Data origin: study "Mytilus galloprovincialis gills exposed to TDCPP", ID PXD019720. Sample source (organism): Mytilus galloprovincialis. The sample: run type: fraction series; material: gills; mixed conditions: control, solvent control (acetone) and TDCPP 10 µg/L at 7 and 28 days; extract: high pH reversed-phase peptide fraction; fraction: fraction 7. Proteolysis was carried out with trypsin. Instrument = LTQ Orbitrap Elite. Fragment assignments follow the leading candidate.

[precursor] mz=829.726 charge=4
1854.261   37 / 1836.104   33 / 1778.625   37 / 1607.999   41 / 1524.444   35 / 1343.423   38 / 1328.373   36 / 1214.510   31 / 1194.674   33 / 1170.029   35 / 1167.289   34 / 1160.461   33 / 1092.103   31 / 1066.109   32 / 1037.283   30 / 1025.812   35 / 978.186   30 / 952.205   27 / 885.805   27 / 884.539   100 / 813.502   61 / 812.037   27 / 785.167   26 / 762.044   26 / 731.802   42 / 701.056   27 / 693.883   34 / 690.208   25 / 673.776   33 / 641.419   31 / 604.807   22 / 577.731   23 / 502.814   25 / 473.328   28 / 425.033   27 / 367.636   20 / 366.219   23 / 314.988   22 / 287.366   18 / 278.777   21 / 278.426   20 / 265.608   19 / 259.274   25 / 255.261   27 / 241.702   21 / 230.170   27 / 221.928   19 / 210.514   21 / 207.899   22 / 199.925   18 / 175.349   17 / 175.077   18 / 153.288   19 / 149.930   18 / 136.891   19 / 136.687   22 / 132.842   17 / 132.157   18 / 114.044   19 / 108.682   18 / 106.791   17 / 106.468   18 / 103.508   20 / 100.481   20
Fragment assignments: {"y2 +PK[TMT6plex]": 473.328, "b4": 641.419, "b6 +TA": 813.502, "b7 +A": 884.539, "tag ion": 230.170}
Candidate sequences:
1. [TMT6plex]-INAITAAAEASC[Carbamidomethyl]LILSVDETVK[TMT6plex]NPK[TMT6plex] (prob. 60%)
Neutral mass: 3314.875 Da